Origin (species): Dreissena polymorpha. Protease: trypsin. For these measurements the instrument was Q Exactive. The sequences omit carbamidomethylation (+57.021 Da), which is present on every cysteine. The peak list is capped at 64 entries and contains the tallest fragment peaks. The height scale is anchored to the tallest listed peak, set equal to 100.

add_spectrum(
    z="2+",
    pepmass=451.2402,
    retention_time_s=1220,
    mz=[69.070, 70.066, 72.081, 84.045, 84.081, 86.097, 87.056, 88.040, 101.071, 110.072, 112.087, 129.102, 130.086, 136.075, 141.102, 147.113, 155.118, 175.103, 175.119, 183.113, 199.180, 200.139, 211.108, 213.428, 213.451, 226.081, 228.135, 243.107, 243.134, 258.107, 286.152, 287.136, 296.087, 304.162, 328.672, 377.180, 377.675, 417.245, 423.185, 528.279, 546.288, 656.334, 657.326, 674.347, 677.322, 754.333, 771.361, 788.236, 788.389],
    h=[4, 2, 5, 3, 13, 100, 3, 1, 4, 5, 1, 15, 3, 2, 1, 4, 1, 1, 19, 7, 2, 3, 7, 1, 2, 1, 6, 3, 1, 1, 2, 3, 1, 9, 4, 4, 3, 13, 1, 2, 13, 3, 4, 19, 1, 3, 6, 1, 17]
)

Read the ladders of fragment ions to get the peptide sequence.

For precursor m/z 451.2402 and charge 2+: neutral mass 900.466 Da.

In the y series, reading runs from the C-terminus and begins at water plus a proton (19.018):
y1 175.119: +156.101 = R
y2 304.162: +129.043 = E
y3 417.245: +113.083 = L/I
y4 546.288: +129.043 = E
y5 674.347: +128.059 = Q
y6 788.389: +114.042 = N
Taking the last y ion from MH+ leaves 113.08 = L/I

The matched peptide reads INQEIER and has a calculated mass of 900.466 Da. These steps cannot tell L from I.

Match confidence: almost certain
Marked peaks: 175.119: y1, 304.162: y2, 417.245: y3, 546.288: y4, 674.347: y5, 788.389: y6, 228.135: b2, 286.152: y2-H2O, 287.136: y2-NH3, 528.279: y4-H2O, 656.334: y5-H2O, 657.326: y5-NH3, 328.672: y5-H2O^2, 771.361: y6-NH3, 211.108: b2-NH3, 200.139: a2, 243.107: int. NQ, 243.134: int. EI, 258.107: int. QE, 84.045: imm E-H2O, 86.097: imm L/I, 87.056: imm N, 101.071: imm Q, 112.087: imm R-NH3